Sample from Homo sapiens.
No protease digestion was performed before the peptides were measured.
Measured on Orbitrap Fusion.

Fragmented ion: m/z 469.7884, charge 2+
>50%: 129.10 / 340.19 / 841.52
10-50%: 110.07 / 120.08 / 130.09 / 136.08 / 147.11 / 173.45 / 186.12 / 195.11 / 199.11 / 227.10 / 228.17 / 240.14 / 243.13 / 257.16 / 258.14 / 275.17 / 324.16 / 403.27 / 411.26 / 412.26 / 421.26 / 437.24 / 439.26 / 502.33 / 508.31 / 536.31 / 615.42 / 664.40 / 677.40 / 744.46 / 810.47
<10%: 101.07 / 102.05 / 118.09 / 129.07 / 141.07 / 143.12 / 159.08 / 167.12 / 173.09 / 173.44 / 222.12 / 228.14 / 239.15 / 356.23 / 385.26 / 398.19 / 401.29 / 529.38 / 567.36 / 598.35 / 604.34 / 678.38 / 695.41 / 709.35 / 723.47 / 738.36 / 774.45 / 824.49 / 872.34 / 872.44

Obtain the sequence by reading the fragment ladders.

Charge 2+ and m/z 469.7884 put the neutral mass of the precursor at 937.562 Da.

y ladder as read from the C-terminus, with water plus a proton (19.018) as the base:
y1 147.11: +128.09 = K
y2 275.17: +128.06 = Q
y3 403.27: +128.10 = K
y4 502.33: +99.06 = V
y5 615.42: +113.09 = L/I
y6 744.46: +129.04 = E
y7 841.52: +97.06 = P
Between the last y ion and the whole peptide (MH+): 97.05 = P

b ions in order from the N-terminus, measured from a proton (1.007):
b2 195.11: +194.10 = a mass that would fit P + P
b3 324.16: +129.05 = E
b4 437.24: +113.08 = L/I
b5 536.31: +99.07 = V
b6 664.40: +128.09 = K
From the last b ion to the whole peptide (MH+ - H2O): 256.16 = tentatively K + Q, order unknown

The sequence assigned to this spectrum is PPELVKQK, and its computed mass is 937.560 Da. Caveat: nothing in these steps tells L from I.

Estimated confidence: very strong, 99%
Marked peaks: 101.07 [immonium Q] | 102.05 [immonium E] | 129.10 [y(1)-H2O] | 130.09 [y(1)-NH3] | 147.11 [y(1)] | 167.12 [a(2)] | 195.11 [b(2)] | 257.16 [y(2)-H2O] | 258.14 [y(2)-NH3] | 275.17 [y(2)] | 324.16 [b(3)] | 340.19 [PEL internal] | 356.23 [VKQ internal] | 385.26 [y(3)-H2O] | 403.27 [y(3)] | 412.26 [y(7)-H2O++] | 421.26 [y(7)++] | 437.24 [b(4)] | 439.26 [PELV internal] | 502.33 [y(4)] | 508.31 [a(5)] | 536.31 [b(5)] | 615.42 [y(5)] | 664.40 [b(6)] | 695.41 [PELVKQ internal] | 744.46 [y(6)] | 774.45 [b(7)-H2O] | 824.49 [y(7)-NH3] | 841.52 [y(7)]